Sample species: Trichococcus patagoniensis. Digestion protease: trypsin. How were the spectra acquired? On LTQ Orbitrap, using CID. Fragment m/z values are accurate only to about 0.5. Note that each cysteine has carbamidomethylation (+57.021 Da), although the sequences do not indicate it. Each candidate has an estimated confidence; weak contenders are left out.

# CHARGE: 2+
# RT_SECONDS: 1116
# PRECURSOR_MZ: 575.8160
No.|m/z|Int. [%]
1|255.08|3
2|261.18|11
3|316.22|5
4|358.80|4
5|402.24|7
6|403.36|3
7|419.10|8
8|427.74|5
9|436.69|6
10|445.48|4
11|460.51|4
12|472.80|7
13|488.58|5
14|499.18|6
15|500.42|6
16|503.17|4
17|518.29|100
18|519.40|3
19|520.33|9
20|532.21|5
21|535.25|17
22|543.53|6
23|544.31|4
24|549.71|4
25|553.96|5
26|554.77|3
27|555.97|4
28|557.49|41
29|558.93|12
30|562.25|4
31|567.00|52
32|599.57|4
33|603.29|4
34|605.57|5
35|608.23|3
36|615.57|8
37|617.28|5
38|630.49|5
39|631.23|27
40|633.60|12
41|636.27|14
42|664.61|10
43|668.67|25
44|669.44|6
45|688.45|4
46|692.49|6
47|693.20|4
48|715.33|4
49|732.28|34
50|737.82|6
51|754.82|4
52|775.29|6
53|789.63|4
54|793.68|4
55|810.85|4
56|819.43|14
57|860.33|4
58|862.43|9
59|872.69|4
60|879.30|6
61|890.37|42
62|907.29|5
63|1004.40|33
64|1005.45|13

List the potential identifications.
DRFVITSANK (confidence 99%)

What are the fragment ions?
b4 or y9²⁺ at 518.29; parent-H2O²⁺ at 567.00; b8 at 890.37; y7 or b6 at 732.28; b9 at 1004.40; b5 at 631.23; b7 at 819.43; b9 M+1 at 1005.45; y2 at 261.18; y5 at 520.33; y8-NH3 or a8 at 862.43; y4 or b3 at 419.10; y8 at 879.30; y5-NH3 at 503.17; b2-NH3 at 255.08